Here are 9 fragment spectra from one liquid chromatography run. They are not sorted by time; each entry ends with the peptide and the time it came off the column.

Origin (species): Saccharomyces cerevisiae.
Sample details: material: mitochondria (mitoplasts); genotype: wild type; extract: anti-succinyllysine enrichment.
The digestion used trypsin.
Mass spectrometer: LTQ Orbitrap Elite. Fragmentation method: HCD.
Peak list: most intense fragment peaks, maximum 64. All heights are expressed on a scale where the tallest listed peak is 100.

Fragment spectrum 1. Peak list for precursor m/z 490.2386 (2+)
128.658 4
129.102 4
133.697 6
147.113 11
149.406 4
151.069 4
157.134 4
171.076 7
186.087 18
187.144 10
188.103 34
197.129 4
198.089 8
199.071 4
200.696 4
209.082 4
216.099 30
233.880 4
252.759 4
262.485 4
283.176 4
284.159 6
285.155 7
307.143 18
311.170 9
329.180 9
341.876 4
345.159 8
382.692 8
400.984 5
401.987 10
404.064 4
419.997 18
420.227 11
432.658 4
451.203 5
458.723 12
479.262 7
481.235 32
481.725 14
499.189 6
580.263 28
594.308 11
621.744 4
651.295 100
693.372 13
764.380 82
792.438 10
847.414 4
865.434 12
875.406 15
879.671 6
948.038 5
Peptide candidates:
1. NTLAC[Carbamidomethyl]IC[Carbamidomethyl]K - 99%
Identified fragments:
147.113,y1
307.143,y2
420.227,y3
580.263,y4
651.295,y5
764.380,y6
382.692,y6²⁺
865.434,y7
216.099,b2
329.180,b3
129.102,y1-H2O
847.414,y7-H2O
198.089,b2-H2O
199.071,b2-NH3
311.170,b3-H2O
188.103,a2
481.235,prec-H2O²⁺
481.725,prec-NH3²⁺
345.159,int. LAC[Carbamidomethyl]
tR = 60.6 min

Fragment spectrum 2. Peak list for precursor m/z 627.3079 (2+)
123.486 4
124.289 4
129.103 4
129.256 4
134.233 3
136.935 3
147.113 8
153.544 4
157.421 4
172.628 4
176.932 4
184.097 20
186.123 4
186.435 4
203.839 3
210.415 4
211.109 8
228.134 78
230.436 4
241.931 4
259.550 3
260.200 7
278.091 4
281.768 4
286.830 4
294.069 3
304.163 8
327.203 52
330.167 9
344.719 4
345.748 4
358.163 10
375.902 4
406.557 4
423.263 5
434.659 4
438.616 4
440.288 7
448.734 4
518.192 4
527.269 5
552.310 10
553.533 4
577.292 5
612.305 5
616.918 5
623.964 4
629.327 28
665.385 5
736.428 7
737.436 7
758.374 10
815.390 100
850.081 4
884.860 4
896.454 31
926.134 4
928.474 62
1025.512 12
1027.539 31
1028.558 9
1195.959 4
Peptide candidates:
1. K[Succinyl]EC[Carbamidomethyl]AIEYLK - 99%
Identified fragments:
147.113,y1
260.200,y2
423.263,y3
552.310,y4
665.385,y5
736.428,y6
896.454,y7
448.734,y7²⁺
1025.512,y8
358.163,b2
518.192,b3
129.103,y1-H2O
330.167,a2
tR = 97.9 min

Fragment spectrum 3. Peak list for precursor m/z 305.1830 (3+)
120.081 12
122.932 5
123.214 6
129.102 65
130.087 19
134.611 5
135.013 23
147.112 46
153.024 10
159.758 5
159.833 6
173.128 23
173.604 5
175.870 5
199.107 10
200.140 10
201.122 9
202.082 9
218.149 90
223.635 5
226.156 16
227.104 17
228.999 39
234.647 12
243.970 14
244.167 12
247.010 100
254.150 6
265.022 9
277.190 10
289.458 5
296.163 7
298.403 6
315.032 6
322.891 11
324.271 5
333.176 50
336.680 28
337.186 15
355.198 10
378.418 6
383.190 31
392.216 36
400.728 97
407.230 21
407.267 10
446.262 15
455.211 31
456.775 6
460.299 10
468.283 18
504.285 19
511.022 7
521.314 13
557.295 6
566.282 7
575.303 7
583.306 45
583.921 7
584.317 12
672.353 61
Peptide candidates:
1. IKPEIDAK - 99%
Identified fragments:
147.112,y1
218.149,y2
333.176,y3
446.262,y4
223.635,y4²⁺
575.303,y5
672.353,y6
336.680,y6²⁺
400.728,y7²⁺
468.283,b4
234.647,b4²⁺
129.102,y1-H2O
130.087,y1-NH3
200.140,y2-H2O
201.122,y2-NH3
557.295,y5-H2O
392.216,y7-NH3²⁺
199.107,int. PE-CO
226.156,int. KP
227.104,int. PE
337.186,int. KPE-H2O
355.198,int. KPE
455.211,int. PEID
tR = 41.0 min

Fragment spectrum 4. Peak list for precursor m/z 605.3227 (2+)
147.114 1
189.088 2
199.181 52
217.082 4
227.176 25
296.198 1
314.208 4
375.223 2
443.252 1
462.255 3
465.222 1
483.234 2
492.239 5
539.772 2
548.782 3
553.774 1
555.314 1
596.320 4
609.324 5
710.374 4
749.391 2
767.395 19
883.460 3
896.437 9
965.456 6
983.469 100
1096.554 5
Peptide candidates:
1. LISEGTFSK[Succinyl]K - 99%
Identified fragments:
147.114,y1
375.223,y2
462.255,y3
609.324,y4
710.374,y5
767.395,y6
896.437,y7
983.469,y8
492.239,y8²⁺
1096.554,y9
548.782,y9²⁺
227.176,b2
314.208,b3
443.252,b4
749.391,y6-H2O
965.456,y8-H2O
483.234,y8-H2O²⁺
539.772,y9-H2O²⁺
296.198,b3-H2O
199.181,a2
596.320,prec-H2O²⁺
189.088,int. SE-CO
217.082,int. SE
tR = 87.8 min

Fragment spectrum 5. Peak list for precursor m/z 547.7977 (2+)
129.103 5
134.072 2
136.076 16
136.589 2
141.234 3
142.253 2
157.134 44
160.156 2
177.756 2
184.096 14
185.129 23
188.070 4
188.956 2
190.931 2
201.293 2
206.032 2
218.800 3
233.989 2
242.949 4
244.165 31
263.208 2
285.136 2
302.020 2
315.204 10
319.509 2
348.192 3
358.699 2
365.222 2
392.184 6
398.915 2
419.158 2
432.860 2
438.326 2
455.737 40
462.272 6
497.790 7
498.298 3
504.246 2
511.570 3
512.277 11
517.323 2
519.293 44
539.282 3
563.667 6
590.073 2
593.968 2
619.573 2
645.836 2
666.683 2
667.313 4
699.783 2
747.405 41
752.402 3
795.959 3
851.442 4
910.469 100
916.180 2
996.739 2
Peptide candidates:
1. ALYK[Succinyl]GFAPK - 99%
Identified fragments:
244.165,y2
315.204,y3
462.272,y4
519.293,y5
747.405,y6
910.469,y7
455.737,y7²⁺
512.277,y8²⁺
185.129,b2
348.192,b3
129.103,y1-H2O
157.134,a2
539.282,prec-NH3²⁺
392.184,int. YK[Succinyl]
504.246,int. K[Succinyl]GFA
136.076,imm(Y)
tR = 95.6 min

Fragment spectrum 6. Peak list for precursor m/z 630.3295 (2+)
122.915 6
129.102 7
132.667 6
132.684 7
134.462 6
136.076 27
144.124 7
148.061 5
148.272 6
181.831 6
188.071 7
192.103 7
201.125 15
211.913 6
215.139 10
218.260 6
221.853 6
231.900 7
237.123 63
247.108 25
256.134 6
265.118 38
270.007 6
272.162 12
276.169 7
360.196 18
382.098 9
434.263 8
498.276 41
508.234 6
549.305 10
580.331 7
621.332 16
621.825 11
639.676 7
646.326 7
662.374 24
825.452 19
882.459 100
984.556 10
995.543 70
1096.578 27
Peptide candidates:
1. YTLGYK[Succinyl]STVK - 95%
Identified fragments:
434.263,y4
662.374,y5
882.459,y7
995.543,y8
498.276,y8²⁺
265.118,b2
129.102,y1-H2O
247.108,b2-H2O
360.196,b3-H2O
237.123,a2
621.332,prec-H2O²⁺
201.125,int. TV
215.139,int. TL
272.162,int. TLG
136.076,imm(Y)
tR = 89.5 min

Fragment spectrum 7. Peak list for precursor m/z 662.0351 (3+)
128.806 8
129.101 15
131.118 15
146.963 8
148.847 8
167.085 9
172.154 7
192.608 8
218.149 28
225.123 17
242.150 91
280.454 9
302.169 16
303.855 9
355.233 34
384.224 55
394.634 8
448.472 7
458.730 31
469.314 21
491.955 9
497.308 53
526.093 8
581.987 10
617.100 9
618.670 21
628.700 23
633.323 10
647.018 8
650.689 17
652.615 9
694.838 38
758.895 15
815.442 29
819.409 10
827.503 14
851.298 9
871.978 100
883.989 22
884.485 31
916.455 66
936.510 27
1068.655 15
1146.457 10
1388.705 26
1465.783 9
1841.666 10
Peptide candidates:
1. LQLLKPFK[Succinyl]PWDGKDAK - 99%
Identified fragments:
218.149,y2
633.323,y6
819.409,y7
916.455,y8
458.730,y8²⁺
1388.705,y11
694.838,y11²⁺
758.895,y12²⁺
815.442,y13²⁺
871.978,y14²⁺
242.150,b2
355.233,b3
1068.655,b8
883.989,b14²⁺
129.101,y1-H2O
225.123,b2-NH3
884.485,b14²⁺+i
tR = 113.7 min

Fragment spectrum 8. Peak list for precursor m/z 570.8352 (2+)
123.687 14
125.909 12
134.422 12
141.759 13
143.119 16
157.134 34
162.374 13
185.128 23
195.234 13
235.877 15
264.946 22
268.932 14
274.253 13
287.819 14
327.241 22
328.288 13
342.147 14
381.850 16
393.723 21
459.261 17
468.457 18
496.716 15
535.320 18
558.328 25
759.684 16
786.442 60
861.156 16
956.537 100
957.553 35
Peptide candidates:
1. ALGIK[Succinyl]VTNPK - 99%
Identified fragments:
459.261,y4
558.328,y5
786.442,y6
393.723,y6²⁺
956.537,y8
535.320,y9²⁺
185.128,b2
157.134,a2
tR = 85.7 min

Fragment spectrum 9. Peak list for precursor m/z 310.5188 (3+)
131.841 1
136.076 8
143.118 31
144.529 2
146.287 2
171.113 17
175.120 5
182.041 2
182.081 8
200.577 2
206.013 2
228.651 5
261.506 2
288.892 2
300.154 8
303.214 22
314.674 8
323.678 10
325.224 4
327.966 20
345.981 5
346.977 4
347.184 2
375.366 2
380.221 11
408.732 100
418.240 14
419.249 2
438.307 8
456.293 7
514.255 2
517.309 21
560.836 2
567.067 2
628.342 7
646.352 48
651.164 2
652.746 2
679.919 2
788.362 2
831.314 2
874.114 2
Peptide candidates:
1. IGLEVDKR - 99%
Identified fragments:
175.120,y1
303.214,y2
418.240,y3
517.309,y4
646.352,y5
323.678,y5²⁺
380.221,y6²⁺
408.732,y7²⁺
171.113,b2
628.342,y5-H2O
314.674,y5-H2O²⁺
143.118,a2
300.154,int. GLE
tR = 55.4 min